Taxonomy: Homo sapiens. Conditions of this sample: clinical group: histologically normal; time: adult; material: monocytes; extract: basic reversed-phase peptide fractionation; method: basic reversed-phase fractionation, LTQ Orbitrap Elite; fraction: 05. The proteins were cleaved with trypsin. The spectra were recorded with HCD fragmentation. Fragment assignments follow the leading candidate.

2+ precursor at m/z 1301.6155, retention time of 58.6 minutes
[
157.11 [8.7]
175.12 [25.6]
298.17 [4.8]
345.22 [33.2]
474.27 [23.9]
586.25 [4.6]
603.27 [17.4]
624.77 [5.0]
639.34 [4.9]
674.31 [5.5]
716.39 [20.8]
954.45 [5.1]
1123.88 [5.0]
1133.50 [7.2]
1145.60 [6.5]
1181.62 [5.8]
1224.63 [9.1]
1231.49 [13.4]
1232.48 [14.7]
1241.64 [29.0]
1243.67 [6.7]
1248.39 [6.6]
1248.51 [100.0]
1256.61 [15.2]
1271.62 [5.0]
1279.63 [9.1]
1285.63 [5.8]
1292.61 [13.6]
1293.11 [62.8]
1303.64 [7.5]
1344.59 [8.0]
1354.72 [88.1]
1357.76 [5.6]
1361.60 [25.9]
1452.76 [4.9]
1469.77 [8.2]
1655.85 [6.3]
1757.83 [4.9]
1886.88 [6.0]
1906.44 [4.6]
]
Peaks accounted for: y1-H2O = 157.11, y1 = 175.12, y3 = 345.22, y4 = 474.27, b4-NH3 = 586.25, b4 = 603.27, int. PPTTEL = 639.34, y6 = 716.39, b10-NH3 = 1231.49, b10-NH3 13C = 1232.48, y11 = 1241.64, b10 = 1248.51, precursor-H2O++ = 1292.61, precursor-NH3++ = 1293.11, y12 = 1354.72, b11 = 1361.60
Proposed peptides:
* RWMEAC[Carbamidomethyl]LGEDLPPTTELEEGLR	90%
Mods: carbamidomethylation on C6; Theoretical neutral mass: 2601.2203 Da; Share of listed intensity explained: 75%; Protein match: Ras GTPase-activating-like protein IQGAP1 (IQGAP1, P46940); Protein positions: 52-73; Measured neutral mass: 2601.216 Da; Stretches of unproven order: R1-E4, A5-D10, P12-E16, L17-E18, G20-L21